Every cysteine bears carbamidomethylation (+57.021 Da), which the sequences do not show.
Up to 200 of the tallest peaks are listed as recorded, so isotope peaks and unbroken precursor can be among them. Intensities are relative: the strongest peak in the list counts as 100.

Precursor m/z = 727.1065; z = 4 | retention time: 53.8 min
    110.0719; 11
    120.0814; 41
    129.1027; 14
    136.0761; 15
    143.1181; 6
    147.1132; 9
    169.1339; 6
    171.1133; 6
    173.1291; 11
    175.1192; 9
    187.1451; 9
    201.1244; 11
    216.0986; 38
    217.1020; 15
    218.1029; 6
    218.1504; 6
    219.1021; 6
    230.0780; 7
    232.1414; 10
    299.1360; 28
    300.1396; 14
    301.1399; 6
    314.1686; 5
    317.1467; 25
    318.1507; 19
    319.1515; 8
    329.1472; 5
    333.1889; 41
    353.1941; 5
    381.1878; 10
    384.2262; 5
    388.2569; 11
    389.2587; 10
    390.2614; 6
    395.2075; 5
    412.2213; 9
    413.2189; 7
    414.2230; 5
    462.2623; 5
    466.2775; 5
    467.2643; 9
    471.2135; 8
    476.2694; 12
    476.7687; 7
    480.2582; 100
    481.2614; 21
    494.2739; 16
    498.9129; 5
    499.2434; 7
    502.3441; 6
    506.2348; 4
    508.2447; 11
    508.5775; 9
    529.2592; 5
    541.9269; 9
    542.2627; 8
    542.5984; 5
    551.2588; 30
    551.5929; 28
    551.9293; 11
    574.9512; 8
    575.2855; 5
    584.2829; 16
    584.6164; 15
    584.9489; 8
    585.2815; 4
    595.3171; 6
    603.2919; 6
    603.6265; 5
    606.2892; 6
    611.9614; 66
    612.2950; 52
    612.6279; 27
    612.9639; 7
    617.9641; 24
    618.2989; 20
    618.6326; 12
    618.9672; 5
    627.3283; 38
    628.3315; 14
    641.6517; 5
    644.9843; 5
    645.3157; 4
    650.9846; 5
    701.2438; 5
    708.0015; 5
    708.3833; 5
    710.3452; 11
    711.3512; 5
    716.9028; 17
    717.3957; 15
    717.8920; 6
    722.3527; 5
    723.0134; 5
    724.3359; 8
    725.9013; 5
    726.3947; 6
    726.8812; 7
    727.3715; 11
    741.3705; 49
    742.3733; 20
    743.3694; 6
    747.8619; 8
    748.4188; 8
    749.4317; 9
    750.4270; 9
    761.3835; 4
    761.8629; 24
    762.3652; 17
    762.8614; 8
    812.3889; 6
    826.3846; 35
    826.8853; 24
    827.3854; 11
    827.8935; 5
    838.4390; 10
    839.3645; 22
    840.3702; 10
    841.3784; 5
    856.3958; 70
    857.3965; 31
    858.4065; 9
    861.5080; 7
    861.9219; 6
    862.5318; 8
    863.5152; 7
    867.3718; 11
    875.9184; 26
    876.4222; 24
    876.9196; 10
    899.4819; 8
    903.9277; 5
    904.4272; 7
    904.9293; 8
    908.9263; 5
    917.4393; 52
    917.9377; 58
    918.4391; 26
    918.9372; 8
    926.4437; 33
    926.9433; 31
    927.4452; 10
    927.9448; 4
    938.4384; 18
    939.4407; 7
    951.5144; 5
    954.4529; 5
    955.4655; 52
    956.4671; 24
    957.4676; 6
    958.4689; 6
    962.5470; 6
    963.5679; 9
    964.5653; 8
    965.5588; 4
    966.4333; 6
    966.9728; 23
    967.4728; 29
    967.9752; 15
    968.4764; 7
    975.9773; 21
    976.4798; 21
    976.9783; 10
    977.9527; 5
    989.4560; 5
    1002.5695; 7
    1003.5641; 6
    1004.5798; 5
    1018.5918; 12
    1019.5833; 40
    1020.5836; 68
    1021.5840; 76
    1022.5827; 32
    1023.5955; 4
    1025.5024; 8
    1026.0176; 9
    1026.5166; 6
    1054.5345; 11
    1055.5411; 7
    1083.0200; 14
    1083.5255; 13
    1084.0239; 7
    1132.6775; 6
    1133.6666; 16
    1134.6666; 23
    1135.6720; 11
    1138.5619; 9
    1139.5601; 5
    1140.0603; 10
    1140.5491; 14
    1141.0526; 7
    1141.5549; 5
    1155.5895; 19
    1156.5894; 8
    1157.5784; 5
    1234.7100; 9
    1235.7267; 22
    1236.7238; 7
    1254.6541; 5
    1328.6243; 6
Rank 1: VGSHLTDKLMMDGHEVTVVDNFFTGR
Certainty: 99%
Alternative assignments: n/a
Molecular formula: C126H197N35O40S2
Calculated monoisotopic mass: 2904.3898 Da
Precursor error: +2.4 ppm
Matched intensity: 57%
Source protein: UDP-glucuronic acid decarboxylase 1 (UXS1, Q8NBZ7)
Organism: Homo sapiens
Observed mass: 2904.397 Da
Matched peaks:
110.0719 H immonium
120.0814 F immonium
129.1027 a2
173.1291 internal VT-CO
175.1192 y1
201.1244 internal VT
230.0780 internal DN
232.1414 y2
314.1686 y5++
329.1472 internal VDN
333.1889 y3
353.1941 a4
381.1878 b4
395.2075 internal GSHL
466.2775 a5
467.2643 b9-H2O++
476.2694 b9++
476.7687 b9++ 13C
480.2582 y4
481.2614 y4 13C
494.2739 b5
508.2447 b14+++
508.5775 b14+++ 13C
551.2588 b15+++
551.5929 b15+++ 13C
551.9293 b15+++ 13C2
584.2829 b16+++
584.6164 b16+++ 13C
584.9489 b16+++ 13C2
585.2815 b16+++ 13C3
595.3171 b6
617.9641 b17+++
618.2989 b17+++ 13C
618.6326 b17+++ 13C2
618.9672 b17+++ 13C3
627.3283 y5
628.3315 y5 13C
650.9846 b18+++
710.3452 b7
711.3512 b7 13C
722.3527 b20+++
741.3705 y6
742.3733 y6 13C
761.8629 b14++
762.3652 b14++ 13C
762.8614 b14++ 13C2
826.3846 b15++
826.8853 b15++ 13C
827.3854 b15++ 13C2
827.8935 b15++ 13C3
838.4390 b8
839.3645 y7-NH3
840.3702 y7-NH3 13C
841.3784 y7-NH3 13C2
856.3958 y7
857.3965 y7 13C
858.4065 y7 13C2
875.9184 b16++
876.4222 b16++ 13C
876.9196 b16++ 13C2
917.4393 b17-H2O++
917.9377 b17-H2O++ 13C
918.4391 b17-H2O++ 13C2
918.9372 b17-H2O++ 13C3
926.4437 b17++
926.9433 b17++ 13C
927.4452 b17++ 13C2
927.9448 b17++ 13C3
938.4384 y8-NH3
939.4407 y8-NH3 13C
955.4655 y8
956.4671 y8 13C
957.4676 y8 13C2
958.4689 y8 13C3
966.9728 b18-H2O++
967.4728 b18-H2O++ 13C
967.9752 b18-H2O++ 13C2
968.4764 b18-H2O++ 13C3
975.9773 b18++
976.4798 b18++ 13C
976.9783 b18++ 13C2
977.9527 y17++
1025.5024 b19++
1054.5345 y9
1055.5411 y9 13C
1083.0200 b20++
1083.5255 b20++ 13C
1084.0239 b20++ 13C2
1138.5619 y10-NH3
1139.5601 y10-NH3 13C
1155.5895 y10
1156.5894 y10 13C
1254.6541 y11

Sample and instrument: Organism: Homo sapiens. Fragmentation | HCD.